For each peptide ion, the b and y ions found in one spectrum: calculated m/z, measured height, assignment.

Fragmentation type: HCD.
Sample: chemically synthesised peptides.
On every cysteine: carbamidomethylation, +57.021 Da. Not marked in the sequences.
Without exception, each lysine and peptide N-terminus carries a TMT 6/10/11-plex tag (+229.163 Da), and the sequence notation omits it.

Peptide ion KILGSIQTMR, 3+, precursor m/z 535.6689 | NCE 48
175.119 97 y1
294.218 54 b1++
306.159 15 y2
350.760 24 b2++
407.207 10 y3
407.302 26 b3++
435.812 54 b4++
479.328 100 b5++
535.266 9 y4
535.871 17 b6++
587.428 16 b1
599.900 10 b7++
648.350 6 y5
700.512 5 b2
715.944 2 b9++
735.382 6 y6
792.403 19 y7
870.618 2 b4
905.487 13 y8
957.650 7 b5
1018.571 10 y9

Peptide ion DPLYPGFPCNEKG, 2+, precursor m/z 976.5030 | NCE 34
345.197 100 b1
433.297 19 y2
442.250 15 b2
467.237 6 y6++
540.771 1 y7++
555.334 50 b3
562.340 6 y3
617.808 7 y9++
676.383 9 y4
699.340 2 y10++
718.397 47 b4
804.408 1 y12++
815.450 1 b5
836.413 3 y5
872.472 5 b6
933.466 49 y6
938.987 2 b12++
1019.540 6 b7
1080.535 5 y7
1137.556 6 y8
1234.609 43 y9
1397.672 4 y10
1607.809 4 y12

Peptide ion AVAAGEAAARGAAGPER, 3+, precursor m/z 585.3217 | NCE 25
175.119 42 y1
301.207 8 b1
400.276 5 b2
458.236 7 y4
471.313 3 b3
513.776 100 y11++
529.273 6 y5
542.350 6 b4
549.317 18 b10++
606.808 5 y13++
613.346 7 b12++
642.326 4 y14++
648.865 17 b13++
657.331 17 y7
677.375 23 b14++
727.379 22 y16++
728.414 47 b6
790.423 98 b16++
870.488 4 b8

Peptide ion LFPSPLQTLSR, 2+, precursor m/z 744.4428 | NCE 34
175.119 12 y1
262.151 3 y2
343.254 76 b1
375.235 2 y3
407.743 2 y7++
476.283 3 y4
490.323 75 b2
499.785 2 y9++
573.319 5 y10++
587.375 1 b3
604.341 2 y5
674.407 17 b4
814.478 11 y7
884.544 10 b6
901.510 7 y8
998.563 100 y9
1012.603 6 b7
1113.651 5 b8
1145.631 56 y10
1226.735 4 b9
1313.767 6 b10

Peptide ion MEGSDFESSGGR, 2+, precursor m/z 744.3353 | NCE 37
175.119 28 y1
232.140 3 y2
289.162 7 y3
361.211 29 b1
376.194 9 y4
463.226 47 y5
490.253 31 b2
547.275 6 b3
592.269 8 y6
634.307 7 b4
739.337 85 y7
749.334 100 b5
854.364 7 y8
896.402 29 b6
941.396 6 y9
998.417 37 y10
1025.445 31 b7
1112.477 10 b8
1127.460 32 y11
1199.509 6 b9
1256.530 5 b10